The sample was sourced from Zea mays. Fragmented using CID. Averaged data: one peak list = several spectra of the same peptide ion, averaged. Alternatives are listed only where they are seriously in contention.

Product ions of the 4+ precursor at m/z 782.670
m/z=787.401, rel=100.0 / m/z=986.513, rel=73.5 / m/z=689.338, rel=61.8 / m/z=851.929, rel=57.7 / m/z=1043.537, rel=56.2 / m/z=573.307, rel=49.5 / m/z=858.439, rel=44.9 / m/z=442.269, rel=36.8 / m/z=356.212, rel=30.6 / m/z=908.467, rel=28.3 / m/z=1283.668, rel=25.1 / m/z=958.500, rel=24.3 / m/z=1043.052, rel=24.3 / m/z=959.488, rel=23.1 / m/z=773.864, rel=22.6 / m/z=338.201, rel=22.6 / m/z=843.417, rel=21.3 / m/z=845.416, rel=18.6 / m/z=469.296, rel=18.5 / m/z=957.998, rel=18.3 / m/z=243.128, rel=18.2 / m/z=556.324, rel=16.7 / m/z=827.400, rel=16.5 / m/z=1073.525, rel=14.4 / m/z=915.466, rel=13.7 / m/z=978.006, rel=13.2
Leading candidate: EIILSTNSGQIGVLPNHAPINTAVDMGPLR
Match probability: 0.99
Alternative assignments: -
Modified residues: none; Calculated monoisotopic mass: 3126.6496 Da; Share of listed intensity explained: 86%; Bond coverage: 17 of 29; Source protein: ATP synthase epsilon chain, chloroplastic (atpE, P00835); Protein positions: 21-50; Order taken from the database: E1-I2, T6-S8, P15-A18, P19-I20, T22-A23, V24-D25, G27-R30
Assignments: b2 at 243.13 | b3-H2O at 338.20 | b3 at 356.21 | y4 at 442.27 | b4 at 469.30 | b5 at 556.32 | y5 at 573.31 | y7 at 787.40 | y16-NH3^2 at 843.42 | y16^2 at 851.93 | b8 at 858.44 | y17^2 at 908.47 | b9 at 915.47 | y18^2 at 958.00 | y18^2 isotope at 958.50 | y9 at 959.49 | y19-NH3^2 at 978.01 | y19^2 at 986.51 | y20^2 at 1043.05 | b10 at 1043.54 | y10 at 1073.53 | y12 at 1283.67